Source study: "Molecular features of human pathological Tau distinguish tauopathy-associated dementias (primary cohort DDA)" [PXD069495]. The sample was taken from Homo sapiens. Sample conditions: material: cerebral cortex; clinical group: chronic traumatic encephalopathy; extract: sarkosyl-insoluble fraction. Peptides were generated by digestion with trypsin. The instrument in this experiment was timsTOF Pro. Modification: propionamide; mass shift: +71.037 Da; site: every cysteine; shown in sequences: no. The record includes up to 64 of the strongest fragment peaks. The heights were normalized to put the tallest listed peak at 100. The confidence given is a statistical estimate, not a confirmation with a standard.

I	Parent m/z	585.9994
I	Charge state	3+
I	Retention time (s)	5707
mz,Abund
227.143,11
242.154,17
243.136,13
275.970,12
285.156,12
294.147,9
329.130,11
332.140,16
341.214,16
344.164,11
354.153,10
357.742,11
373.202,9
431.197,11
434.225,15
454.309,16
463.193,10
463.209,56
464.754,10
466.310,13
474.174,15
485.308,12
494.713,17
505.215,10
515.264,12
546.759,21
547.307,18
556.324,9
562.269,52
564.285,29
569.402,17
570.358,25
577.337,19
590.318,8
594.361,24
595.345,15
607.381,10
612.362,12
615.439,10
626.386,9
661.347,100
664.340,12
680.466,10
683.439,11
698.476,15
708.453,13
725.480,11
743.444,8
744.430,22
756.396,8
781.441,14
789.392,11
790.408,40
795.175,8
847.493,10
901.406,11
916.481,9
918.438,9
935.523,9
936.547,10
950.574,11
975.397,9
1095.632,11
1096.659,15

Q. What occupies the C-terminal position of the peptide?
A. Arginine (R).

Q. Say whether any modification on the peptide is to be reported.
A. Modifications to report: none.

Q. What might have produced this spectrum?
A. QIVLTGILEQVVNCR - firm

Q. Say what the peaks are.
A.
242.154,b2
332.140,y2-NH3
341.214,b3
454.309,b4
463.209,y3
562.269,y4
564.285,y9-NH3^2
594.361,b6-H2O
595.345,b6-NH3
612.362,b6
661.347,y5
789.392,y6
901.406,y7-NH3
918.438,y7
950.574,b9-NH3
1095.632,b10